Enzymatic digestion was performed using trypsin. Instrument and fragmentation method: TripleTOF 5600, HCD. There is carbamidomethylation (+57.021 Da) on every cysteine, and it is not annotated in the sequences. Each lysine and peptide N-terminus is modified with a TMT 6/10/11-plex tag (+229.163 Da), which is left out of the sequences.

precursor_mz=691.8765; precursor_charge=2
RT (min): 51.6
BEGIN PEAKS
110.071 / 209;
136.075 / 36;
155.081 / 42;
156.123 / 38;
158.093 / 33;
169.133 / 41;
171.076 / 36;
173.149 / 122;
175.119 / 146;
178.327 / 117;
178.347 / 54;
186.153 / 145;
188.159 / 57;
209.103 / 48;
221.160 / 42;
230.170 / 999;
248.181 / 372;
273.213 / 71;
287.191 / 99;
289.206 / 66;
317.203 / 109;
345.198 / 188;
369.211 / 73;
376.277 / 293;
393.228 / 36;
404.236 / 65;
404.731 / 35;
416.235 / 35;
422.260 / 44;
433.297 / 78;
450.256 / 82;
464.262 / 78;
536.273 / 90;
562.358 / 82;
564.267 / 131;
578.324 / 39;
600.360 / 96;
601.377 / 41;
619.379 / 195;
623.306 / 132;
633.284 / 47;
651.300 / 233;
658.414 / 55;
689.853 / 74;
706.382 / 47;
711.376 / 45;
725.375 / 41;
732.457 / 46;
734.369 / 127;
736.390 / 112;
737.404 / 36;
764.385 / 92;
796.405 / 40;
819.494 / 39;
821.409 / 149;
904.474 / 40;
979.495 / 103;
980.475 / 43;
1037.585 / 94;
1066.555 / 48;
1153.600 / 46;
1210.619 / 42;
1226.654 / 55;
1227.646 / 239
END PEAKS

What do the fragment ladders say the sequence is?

The precursor has m/z 691.8765 and charge 2+, which gives a neutral mass of 1381.738 Da.

y series | from C-terminus | start H2O + H+ (19.018):
y1 376.277: +357.259 = K(+229.16)
y2 562.358: +186.081 = W
y3 619.379: +57.021 = G
y4 732.457: +113.078 = L/I
y5 819.494: +87.037 = S
y7 1066.555: +247.061 = a gap that may be C(+57.02) + S (this step gives no order)
From: last y ion; to: whole peptide (MH+); difference: 316.19 = S with the terminal +229.16

b series from the N-terminal end, starting value H+ (1.007):
b1 317.203: +316.196 = S with the terminal +229.16
b2 404.236: +87.033 = S
b3 564.267: +160.031 = C(+57.02)
b4 651.300: +87.033 = S
b5 764.385: +113.085 = L/I
b6 821.409: +57.024 = G
Final b -> MH+ less water: 543.33 = a gap that may be K(+229.16) + W (this step gives no order)

Answer: the peptide is SSCSIGWK, with calculated mass 1381.743 Da. These steps cannot tell L from I.

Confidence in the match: near certain
Peak labels: 376.277 y1, 562.358 y2, 619.379 y3, 732.457 y4, 819.494 y5, 1066.555 y7, 317.203 b1, 404.236 b2, 564.267 b3, 651.300 b4, 764.385 b5, 821.409 b6, 633.284 b4-H2O, 289.206 a1, 536.273 a3, 623.306 a4, 736.390 a5, 230.170 intact tag